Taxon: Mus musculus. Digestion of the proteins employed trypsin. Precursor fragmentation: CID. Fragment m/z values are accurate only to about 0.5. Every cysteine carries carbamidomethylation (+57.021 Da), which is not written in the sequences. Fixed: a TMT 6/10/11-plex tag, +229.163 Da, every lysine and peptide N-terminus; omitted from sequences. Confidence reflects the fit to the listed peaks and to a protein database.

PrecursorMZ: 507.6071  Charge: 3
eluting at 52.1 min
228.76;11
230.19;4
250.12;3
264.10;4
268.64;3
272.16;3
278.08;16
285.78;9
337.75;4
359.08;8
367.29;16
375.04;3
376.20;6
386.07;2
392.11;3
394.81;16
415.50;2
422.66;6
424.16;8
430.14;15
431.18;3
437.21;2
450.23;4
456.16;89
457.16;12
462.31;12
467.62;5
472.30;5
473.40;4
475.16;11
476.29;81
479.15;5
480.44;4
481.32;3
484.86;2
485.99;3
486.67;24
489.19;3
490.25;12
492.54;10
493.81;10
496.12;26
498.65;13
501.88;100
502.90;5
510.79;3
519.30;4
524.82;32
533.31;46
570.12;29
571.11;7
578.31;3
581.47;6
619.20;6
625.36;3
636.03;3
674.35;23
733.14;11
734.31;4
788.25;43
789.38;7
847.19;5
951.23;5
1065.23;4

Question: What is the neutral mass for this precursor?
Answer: The value is 1519.799 Da, the product of (m/z − 1.00728) and 3.

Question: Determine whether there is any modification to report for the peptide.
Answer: The answer is no.

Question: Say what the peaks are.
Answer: 228.76 (y4(2+)) | 272.16 (y2) | 285.78 (y5(2+)) | 359.08 (y3) | 367.29 (y6(2+)) | 394.81 (b5(2+)) | 424.16 (y7(2+)) | 430.14 (b2) | 431.18 (b2 13C) | 456.16 (y4) | 457.16 (y4 13C) | 476.29 (b6(2+)) | 501.88 (parent-H2O(3+)) | 533.31 (b7(2+)) | 570.12 (y5) | 571.11 (y5 13C) | 625.36 (b9(2+)) | 674.35 (b4) | 733.14 (y6) | 734.31 (y6 13C) | 788.25 (b5) | 789.38 (b5 13C) | 847.19 (y7)

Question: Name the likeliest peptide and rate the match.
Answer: VTPFNYNPSPR
ID confidence: 99%

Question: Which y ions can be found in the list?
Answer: y2, y3, y4, y5, y6 and y7.

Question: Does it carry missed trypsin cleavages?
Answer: No.

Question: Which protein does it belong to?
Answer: Adenomatous polyposis coli protein (Apc, Q61315), residues 2783 to 2793.